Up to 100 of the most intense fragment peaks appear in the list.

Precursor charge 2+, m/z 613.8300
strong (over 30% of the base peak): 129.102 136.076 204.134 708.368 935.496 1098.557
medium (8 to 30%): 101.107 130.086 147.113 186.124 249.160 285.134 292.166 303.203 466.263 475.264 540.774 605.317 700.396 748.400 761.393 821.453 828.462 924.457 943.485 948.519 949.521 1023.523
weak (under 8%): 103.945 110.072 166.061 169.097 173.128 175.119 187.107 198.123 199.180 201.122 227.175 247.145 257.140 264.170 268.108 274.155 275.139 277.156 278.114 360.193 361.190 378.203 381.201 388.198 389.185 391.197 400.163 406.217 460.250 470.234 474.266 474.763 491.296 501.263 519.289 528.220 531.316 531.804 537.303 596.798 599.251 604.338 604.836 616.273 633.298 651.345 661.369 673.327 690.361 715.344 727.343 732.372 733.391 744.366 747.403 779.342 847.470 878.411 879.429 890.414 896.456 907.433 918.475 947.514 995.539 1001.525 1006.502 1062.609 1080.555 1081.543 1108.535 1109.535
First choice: KYNLGNAYVGK (0.99)
Calculated monoisotopic mass: 1225.6455 Da
Error: -0.1 ppm
Intensity explained: 65%
Backbone bonds with an ion: 10 of 10
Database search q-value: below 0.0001
Order not fixed by the main ion series: none
Fragment ions: [(101.107, "a1"), (129.102, "y1-H2O"), (130.086, "y1-NH3"), (136.076, "imm(Y)"), (147.113, "y1"), (186.124, "y2-H2O"), (187.107, "y2-NH3"), (204.134, "y2"), (264.170, "a2"), (274.155, "b2-H2O"), (275.139, "b2-NH3"), (278.114, "internal YN"), (292.166, "b2"), (303.203, "y3"), (381.201, "b7^2"), (388.198, "b3-H2O"), (389.185, "b3-NH3"), (391.197, "internal YNL"), (466.263, "y4"), (491.296, "a4"), (519.289, "b4"), (537.303, "y5"), (540.774, "b10^2"), (605.317, "p-NH3^2"), (651.345, "y6"), (673.327, "b6-NH3"), (690.361, "b6"), (708.368, "y7"), (744.366, "b7-NH3"), (761.393, "b7"), (821.453, "y8"), (907.433, "b8-NH3"), (918.475, "y9-NH3"), (924.457, "b8"), (935.496, "y9"), (1006.502, "b9-NH3"), (1023.523, "b9"), (1080.555, "b10"), (1098.557, "y10")]
Probably co-isolated: FHDQPVSIER [z=2] - y1 175.119, b2 285.134, b3 400.163, b4 528.220, y6 700.396, y7 828.462, y8 943.485

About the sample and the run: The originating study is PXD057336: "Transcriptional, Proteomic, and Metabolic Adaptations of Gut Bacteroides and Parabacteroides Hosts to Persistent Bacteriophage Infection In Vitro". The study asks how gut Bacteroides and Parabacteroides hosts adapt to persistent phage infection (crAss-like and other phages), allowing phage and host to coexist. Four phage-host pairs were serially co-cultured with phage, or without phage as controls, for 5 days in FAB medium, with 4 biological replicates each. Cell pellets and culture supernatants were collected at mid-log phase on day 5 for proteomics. Protease for the digest: trypsin. MS/MS on Orbitrap Exploris 480, fragmentation by HCD.